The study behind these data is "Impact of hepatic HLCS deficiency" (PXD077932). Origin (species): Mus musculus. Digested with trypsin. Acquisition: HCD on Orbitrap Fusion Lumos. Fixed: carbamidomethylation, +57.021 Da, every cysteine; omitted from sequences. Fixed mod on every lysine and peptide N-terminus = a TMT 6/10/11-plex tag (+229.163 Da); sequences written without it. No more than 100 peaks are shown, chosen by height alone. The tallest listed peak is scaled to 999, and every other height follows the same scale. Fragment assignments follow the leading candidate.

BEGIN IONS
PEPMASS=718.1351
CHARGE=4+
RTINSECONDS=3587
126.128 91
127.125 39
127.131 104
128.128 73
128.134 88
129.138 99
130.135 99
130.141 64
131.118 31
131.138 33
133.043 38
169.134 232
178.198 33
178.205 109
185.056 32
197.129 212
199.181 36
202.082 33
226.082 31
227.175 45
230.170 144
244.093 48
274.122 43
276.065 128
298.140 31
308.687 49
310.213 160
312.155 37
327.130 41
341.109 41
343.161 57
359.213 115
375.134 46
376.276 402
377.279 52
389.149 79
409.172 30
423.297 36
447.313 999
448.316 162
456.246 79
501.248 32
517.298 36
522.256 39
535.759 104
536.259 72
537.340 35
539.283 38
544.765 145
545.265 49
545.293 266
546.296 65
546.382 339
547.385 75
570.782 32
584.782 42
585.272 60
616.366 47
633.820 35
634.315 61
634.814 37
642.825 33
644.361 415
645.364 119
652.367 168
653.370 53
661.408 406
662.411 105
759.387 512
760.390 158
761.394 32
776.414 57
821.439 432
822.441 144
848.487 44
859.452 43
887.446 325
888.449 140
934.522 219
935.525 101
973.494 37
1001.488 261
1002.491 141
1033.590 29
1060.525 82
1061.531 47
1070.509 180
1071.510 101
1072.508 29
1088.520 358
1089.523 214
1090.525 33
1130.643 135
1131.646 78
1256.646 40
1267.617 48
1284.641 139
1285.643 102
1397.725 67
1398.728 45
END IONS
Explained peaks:
mz,ion
126.128,reporter ion
127.125,reporter ion
127.131,reporter ion
128.128,reporter ion
128.134,reporter ion
129.138,reporter ion
130.135,reporter ion
130.141,reporter ion
131.138,reporter ion
133.043,imm. C(cam)
169.134,int. PV-CO
197.129,int. PV
199.181,int. LL-CO
202.082,int. NS
227.175,int. LL
230.170,whole tag
244.093,int. DQ
274.122,int. LC
276.065,int. CD
310.213,int. PVL
312.155,int. DPV
327.130,int. NDP
343.161,int. VDQ
359.213,b1
375.134,int. CDV
376.276,y1
377.279,y1 M+1
389.149,int. LCD
423.297,int. PVLL
447.313,y2
448.316,y2 M+1
456.246,int. LLND
517.298,y7^2
537.340,int. PVLLN
545.293,b2
546.296,b2 M+1
546.382,y3
547.385,y3 M+1
585.272,int. PVLCD
616.366,a3
644.361,b3
645.364,b3 M+1
652.367,int. PVLLND
653.370,int. PVLLND M+1
661.408,y4
662.411,y4 M+1
759.387,b4
760.390,b4 M+1
761.394,b4 M+2
821.439,y5
822.441,y5 M+1
859.452,a5
887.446,b5
888.449,b5 M+1
934.522,y6
935.525,y6 M+1
973.494,a6
1001.488,b6
1002.491,b6 M+1
1033.590,y7
1060.525,a7
1061.531,a7 M+1
1070.509,b7-H2O
1071.510,b7-H2O M+1
1072.508,b7-H2O M+2
1088.520,b7
1089.523,b7 M+1
1090.525,b7 M+2
1130.643,y8
1131.646,y8 M+1
1256.646,a9
1267.617,b9-NH3
1284.641,b9
1285.643,b9 M+1
1397.725,b10
1398.728,b10 M+1
ID: EWVDQNSPVLLNDPVLCDVAK
Confidence: 0.99
Modified residues: only the fixed ones
Calculated monoisotopic mass: 2868.5097 Da
Precursor error: +0.5 ppm
Intensity explained: 90%